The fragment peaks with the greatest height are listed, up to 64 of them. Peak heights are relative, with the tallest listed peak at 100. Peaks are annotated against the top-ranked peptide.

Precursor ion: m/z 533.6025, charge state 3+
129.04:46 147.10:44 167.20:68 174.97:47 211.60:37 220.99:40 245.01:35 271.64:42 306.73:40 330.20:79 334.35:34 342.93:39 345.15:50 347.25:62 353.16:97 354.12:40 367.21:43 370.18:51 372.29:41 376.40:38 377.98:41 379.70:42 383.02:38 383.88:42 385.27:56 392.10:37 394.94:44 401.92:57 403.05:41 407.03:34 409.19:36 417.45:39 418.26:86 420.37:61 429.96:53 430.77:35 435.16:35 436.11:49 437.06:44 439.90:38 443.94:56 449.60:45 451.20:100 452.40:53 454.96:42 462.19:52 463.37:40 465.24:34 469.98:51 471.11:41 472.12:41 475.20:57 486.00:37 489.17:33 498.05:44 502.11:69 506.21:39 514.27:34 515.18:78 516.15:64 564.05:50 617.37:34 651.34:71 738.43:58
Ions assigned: none
Match: unknown
Measured neutral mass: 1597.786 Da

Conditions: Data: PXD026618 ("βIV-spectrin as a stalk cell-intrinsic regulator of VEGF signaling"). Species: Mus musculus. Recorded for this sample: material: endothelial cells; extract: phosphopeptide enrichment, Fe-NTA. Mass spectrometer used: Orbitrap Fusion Lumos. Expect fragment mass errors of up to 0.5 m/z.